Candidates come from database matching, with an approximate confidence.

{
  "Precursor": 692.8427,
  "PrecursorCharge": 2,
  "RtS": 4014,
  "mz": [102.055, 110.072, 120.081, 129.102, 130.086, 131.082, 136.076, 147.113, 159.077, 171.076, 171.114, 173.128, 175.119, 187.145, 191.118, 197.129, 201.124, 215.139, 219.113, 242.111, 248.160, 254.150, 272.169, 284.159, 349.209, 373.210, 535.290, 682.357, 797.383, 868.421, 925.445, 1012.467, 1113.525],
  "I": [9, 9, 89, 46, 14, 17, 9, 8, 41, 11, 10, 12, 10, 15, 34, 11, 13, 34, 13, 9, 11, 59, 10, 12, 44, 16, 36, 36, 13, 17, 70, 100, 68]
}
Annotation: y(1) = 147.113 | y(2) = 248.160 | y(3) = 349.209 | y(4) = 535.290 | y(5) = 682.357 | y(6) = 797.383 | y(7) = 868.421 | y(8) = 925.445 | y(9) = 1012.467 | y(10) = 1113.525 | b(2) = 159.077 | b(4) = 373.210 | y(1)-18 = 129.102 | y(1)-17 = 130.086 | b(3)-18 = 254.150 | a(2) = 131.082 | int(SL-28) = 173.128 | int(LT-28) = 187.145 | int(LT-18) = 197.129 | int(SL) = 201.124 | int(LT) = 215.139 | Imm-F = 120.081
Candidate: ASLTSGADFWTTK
How sure: 99%
Mods: none | Calculated monoisotopic mass: 1383.6670 Da | Explained intensity: 85% | Cleavages seen: 11 of 12 | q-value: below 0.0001 | Precursor neutral mass: 1383.671 Da

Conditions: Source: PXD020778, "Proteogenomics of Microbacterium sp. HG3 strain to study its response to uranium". Sample organism: Microbacterium sp. The sample: strain: HG3. Proteolytic enzyme: trypsin. The instrument was Q Exactive HF.